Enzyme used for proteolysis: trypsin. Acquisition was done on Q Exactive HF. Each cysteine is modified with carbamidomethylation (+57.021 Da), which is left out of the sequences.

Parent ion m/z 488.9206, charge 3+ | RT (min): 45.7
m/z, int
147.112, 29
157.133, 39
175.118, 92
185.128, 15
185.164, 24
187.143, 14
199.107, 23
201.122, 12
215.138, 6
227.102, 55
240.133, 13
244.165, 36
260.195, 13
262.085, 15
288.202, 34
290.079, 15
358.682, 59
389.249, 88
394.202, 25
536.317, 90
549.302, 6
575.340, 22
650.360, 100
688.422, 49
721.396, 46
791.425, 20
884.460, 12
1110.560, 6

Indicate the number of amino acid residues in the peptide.
12 residues.

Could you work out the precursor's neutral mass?
First m/z − 1.00728, then × 3: 1463.740 Da.

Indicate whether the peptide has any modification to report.
None to report.

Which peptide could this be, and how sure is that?
PEKPEYANFTIR - very high

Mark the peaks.
y5 at 650.360, y1 at 175.118, y4 at 536.317, y3 at 389.249, b2 at 227.102, y6 at 721.396, y2 at 288.202, a2 at 199.107, int(TI-CO) at 187.143, y7 at 884.460, int(TI) at 215.138, y9 at 1110.560

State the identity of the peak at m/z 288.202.
Peak m/z 288.202 -> y2: the last 2 residues (IR), charge 1+.

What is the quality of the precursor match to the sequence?
The calculated value is m/z 488.9209, and the resulting error is -0.6 ppm.

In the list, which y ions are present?
y1, y2, y3, y4, y5, y6, y7 and y9.

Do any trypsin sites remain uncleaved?
Missed sites: 0.